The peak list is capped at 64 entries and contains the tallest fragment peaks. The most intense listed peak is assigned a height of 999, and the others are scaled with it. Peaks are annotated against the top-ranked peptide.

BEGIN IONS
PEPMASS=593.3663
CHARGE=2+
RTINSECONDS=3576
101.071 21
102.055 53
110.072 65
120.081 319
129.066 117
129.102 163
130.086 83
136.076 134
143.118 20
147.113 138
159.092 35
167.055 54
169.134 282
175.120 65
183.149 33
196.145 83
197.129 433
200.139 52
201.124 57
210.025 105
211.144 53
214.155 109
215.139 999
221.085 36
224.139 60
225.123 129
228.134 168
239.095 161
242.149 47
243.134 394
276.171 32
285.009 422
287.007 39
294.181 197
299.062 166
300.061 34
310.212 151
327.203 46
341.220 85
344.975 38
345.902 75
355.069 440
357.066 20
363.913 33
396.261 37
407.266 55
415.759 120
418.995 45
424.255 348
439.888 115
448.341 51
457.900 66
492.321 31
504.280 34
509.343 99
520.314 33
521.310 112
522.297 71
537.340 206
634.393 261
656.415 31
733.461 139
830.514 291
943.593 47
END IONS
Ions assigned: y1 147.11, y2 294.18, y3 407.27, y4 521.31, y5 634.39, y6 733.46, y7 830.51, y7²⁺ 415.76, y8 943.59, b2 243.13, y1-H2O 129.10, y1-NH3 130.09, y2-H2O 276.17, y4-NH3 504.28, b2-H2O 225.12, a1 102.06, a2 215.14, LPV internal 310.21, VLN internal 327.20, LNI internal 341.22, PVLN internal 424.26, PVLNI internal 537.34, immonium F 120.08
ID: Q[Deamidated]ILPVLNIFK
Probability: 99%
Mods: deamidation on Q1
Chemical formula: C58H96N12O14
Calculated mass: 1184.7169 Da
Precursor error: +1.0 ppm
Bond coverage: 8 of 9
Taxon: Homo sapiens
Precursor neutral mass: 1184.718 Da
Residues whose order the peaks leave open: Q1-I2

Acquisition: Sample origin: Homo sapiens. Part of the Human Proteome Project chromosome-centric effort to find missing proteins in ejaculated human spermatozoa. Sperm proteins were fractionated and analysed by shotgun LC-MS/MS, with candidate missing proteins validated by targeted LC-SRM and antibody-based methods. Sample conditions: material: ejaculated spermatozoa. The digest was prepared with trypsin. Method used for fragmentation: HCD.